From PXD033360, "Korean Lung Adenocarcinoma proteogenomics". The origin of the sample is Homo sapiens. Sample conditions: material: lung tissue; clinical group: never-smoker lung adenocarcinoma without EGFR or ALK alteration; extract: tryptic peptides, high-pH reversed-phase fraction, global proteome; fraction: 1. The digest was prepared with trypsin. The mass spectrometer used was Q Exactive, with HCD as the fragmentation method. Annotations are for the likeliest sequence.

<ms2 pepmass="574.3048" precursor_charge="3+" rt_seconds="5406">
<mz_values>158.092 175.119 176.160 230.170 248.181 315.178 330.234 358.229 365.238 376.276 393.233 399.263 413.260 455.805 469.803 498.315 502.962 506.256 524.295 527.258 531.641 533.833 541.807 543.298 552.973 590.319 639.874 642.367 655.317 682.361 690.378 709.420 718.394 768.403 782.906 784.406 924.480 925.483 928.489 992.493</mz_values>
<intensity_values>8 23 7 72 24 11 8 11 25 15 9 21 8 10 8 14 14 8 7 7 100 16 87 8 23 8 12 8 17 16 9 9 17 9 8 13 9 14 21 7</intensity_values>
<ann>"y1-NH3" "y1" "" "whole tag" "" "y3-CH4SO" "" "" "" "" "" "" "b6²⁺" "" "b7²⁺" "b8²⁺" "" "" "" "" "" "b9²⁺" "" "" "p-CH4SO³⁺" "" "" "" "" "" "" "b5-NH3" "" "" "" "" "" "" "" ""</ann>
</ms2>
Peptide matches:
- (tmt)-ARPATVLGAM(ox)EM(ox)GR, 90%
Mods: a TMT 6/10/11-plex tag on the N-terminus, oxidation on M10 and oxidation on M12
Calculated monoisotopic mass: 1719.8963 Da
Error: -2.2 ppm
Matched intensity: 27%
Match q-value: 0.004
Measured neutral mass: 1719.893 Da
Residues the ladder does not order: A1-V6, M10-G13